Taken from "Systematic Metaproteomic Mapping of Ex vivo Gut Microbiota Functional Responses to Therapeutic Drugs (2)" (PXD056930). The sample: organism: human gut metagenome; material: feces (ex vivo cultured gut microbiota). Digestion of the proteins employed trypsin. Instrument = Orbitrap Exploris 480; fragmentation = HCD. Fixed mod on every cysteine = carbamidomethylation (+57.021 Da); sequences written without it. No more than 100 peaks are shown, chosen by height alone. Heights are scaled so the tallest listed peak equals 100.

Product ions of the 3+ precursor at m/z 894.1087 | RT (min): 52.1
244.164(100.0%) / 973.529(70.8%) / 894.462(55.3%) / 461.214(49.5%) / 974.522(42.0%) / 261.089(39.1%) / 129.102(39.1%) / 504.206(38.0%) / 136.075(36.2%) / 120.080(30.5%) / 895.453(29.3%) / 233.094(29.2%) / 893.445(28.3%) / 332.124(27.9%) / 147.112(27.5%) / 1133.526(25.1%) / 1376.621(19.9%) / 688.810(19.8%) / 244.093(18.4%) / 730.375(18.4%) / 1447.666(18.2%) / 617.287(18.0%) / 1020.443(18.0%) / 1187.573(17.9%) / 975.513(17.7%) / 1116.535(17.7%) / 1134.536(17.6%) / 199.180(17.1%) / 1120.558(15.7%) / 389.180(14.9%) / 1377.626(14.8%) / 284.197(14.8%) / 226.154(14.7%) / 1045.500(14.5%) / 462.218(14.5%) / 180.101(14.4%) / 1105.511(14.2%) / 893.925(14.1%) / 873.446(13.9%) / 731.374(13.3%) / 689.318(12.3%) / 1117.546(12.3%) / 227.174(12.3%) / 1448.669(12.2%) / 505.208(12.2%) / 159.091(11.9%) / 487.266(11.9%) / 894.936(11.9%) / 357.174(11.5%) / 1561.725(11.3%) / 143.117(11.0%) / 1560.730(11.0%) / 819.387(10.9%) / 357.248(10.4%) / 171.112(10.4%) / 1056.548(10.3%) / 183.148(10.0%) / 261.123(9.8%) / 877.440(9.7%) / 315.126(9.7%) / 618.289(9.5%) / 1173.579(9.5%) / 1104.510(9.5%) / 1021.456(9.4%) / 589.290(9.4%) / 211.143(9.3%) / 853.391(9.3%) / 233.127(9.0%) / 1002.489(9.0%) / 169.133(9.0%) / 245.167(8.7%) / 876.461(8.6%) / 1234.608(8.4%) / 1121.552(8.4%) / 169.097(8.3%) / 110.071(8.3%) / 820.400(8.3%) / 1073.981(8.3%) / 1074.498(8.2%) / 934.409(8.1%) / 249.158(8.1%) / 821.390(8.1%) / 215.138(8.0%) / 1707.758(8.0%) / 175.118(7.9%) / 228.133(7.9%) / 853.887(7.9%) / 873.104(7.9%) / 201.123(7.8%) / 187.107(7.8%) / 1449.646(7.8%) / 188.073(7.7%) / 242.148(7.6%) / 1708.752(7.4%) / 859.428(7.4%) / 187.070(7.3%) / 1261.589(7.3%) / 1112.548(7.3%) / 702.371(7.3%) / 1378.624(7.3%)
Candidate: MEAAGADRFAIQDALM[+15.9949]PYQDLLPK
Confidence: 0.99
Share of listed intensity explained: 57%
Cleavages seen: 13 of 23
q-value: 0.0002
Residues the ladder does not order: M1-E2, A4-A10, Y18-L21
Peak assignments: y(2) = 244.164; y(8) = 973.529; b(2) = 261.089; y(1)-H2O = 129.102; PYQD internal = 504.206; imm. Y = 136.075; imm. F = 120.080; a(2) = 233.094; b(3) = 332.124; y(1) = 147.112; b(11) = 1133.526; b(13) = 1376.621; b(13)++ = 688.810; QD internal = 244.093; PYQDLL internal = 730.375; b(14) = 1447.666; PYQDL internal = 617.287; b(10) = 1020.443; b(11) iso1 = 1134.536; LL-CO internal = 199.180; y(9) = 1120.558; PYQ internal = 389.180; b(13) iso1 = 1377.626; y(2)-H2O = 226.154; PYQDLL internal iso1 = 731.374; b(13)++ iso1 = 689.318; LL internal = 227.174; b(14) iso1 = 1448.669; PYQD internal iso1 = 505.208; y(8)++ = 487.266; IQD internal = 357.174; b(15) iso1 = 1561.725; b(15) = 1560.730; y(3) = 357.248; LP-CO internal = 183.148; LM[+15.9949] internal = 261.123; QDA internal = 315.126; PYQDL internal iso1 = 618.289; LP internal = 211.143; y(2) iso1 = 245.167; y(7) = 876.461; y(9) iso1 = 1121.552; b(16) = 1707.758; IQ internal = 242.148; b(16) iso1 = 1708.752; AD internal = 187.070; b(12) = 1261.589; b(13) iso2 = 1378.624